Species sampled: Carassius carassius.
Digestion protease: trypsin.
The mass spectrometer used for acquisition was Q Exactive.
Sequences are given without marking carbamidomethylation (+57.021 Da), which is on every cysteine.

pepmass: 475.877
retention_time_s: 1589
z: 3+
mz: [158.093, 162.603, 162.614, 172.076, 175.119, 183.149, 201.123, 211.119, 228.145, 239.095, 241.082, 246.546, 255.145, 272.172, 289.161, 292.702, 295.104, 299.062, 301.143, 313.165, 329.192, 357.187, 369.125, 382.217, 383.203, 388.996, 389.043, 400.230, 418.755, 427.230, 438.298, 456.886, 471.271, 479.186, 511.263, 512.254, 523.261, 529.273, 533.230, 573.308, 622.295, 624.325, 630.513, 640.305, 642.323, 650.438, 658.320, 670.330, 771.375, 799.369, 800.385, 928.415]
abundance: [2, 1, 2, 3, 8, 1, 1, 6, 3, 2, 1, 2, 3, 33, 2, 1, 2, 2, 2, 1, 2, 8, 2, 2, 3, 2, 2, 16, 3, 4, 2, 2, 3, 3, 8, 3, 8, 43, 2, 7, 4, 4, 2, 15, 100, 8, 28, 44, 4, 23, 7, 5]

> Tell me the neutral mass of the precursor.
The neutral mass is 1424.609 Da, from (m/z − 1.00728) × 3.

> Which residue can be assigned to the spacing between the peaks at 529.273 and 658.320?
Observed 129.047, residue mass 129.043, matched to glutamate (E).

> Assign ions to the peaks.
158.093: y1-NH3, 175.119: y1, 211.119: b2-NH3, 228.145: b2, 255.145: y2-NH3, 272.172: y2, 329.192: a3, 357.187: b3, 382.217: y3-H2O, 383.203: y3-NH3, 400.230: y3, 511.263: y4-H2O, 523.261: b5-H3PO4, 529.273: y4, 640.305: y5-H2O, 658.320: y5, 670.330: b6-H3PO4, 799.369: b7-H3PO4, 928.415: b8-H3PO4

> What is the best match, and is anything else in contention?
- AREPS(+79.97)FEEQPR - secure, 99%

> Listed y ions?
y1, y2, y3, y4 and y5.

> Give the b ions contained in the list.
b2 and b3.